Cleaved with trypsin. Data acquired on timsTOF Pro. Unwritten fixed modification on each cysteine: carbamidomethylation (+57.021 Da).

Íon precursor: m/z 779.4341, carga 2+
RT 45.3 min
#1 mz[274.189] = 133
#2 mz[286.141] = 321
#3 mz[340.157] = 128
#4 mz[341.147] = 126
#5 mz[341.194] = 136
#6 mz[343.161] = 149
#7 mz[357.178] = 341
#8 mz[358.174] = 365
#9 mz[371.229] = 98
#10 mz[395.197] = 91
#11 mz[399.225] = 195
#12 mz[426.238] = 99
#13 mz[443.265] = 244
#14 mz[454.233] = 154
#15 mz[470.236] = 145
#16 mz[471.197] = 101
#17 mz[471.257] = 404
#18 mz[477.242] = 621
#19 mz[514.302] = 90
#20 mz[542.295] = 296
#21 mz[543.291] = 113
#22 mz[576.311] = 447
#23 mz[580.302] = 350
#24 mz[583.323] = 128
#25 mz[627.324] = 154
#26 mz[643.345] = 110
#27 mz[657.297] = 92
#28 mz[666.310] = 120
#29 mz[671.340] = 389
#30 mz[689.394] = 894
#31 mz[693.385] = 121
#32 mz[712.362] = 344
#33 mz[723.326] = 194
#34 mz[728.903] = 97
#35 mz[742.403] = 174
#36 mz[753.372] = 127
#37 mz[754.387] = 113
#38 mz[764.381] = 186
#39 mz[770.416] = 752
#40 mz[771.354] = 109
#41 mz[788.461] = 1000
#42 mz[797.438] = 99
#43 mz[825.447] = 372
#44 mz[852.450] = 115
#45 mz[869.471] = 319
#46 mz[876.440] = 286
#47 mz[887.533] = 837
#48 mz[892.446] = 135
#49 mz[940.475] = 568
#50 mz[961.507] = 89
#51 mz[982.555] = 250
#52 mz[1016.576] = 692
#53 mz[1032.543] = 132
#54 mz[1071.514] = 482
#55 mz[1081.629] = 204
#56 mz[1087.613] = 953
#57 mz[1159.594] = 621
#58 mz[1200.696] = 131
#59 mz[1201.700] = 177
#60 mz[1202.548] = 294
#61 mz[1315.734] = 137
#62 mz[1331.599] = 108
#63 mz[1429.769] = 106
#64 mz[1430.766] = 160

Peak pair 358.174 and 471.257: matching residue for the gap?
The spacing comes out at 113.083. That corresponds to leucine or isoleucine (L/I), residue mass 113.084.

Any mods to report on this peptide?
None.

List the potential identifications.
KNDIAEVVLVGGSTR, 99%

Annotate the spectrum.
341.147 [b3-17]; 343.161 [int. NDI]; 358.174 [b3]; 399.225 [int. AEVV]; 426.238 [b8-18(2+)]; 443.265 [a4]; 454.233 [b4-17]; 471.257 [b4]; 477.242 [y5]; 514.302 [a5]; 542.295 [b5]; 576.311 [y6]; 643.345 [a6]; 671.340 [b6]; 689.394 [y7]; 788.461 [y8]; 852.450 [b8-17]; 869.471 [b8]; 887.533 [y9]; 982.555 [b9]; 1016.576 [y10]; 1081.629 [b10]; 1087.613 [y11]; 1200.696 [y12]; 1201.700 [y12 13C]; 1315.734 [y13]; 1429.769 [y14]; 1430.766 [y14 13C]
Probable second peptide in the scan: LNEMMDIEIEHGK (2+, m/z 779.87): 341.194 [y3]; 357.178 [b3]; 470.236 [y4]; 583.323 [y5]; 712.362 [y6]; 825.447 [y7]; 940.475 [y8]; 1071.514 [y9]; 1331.599 [y11]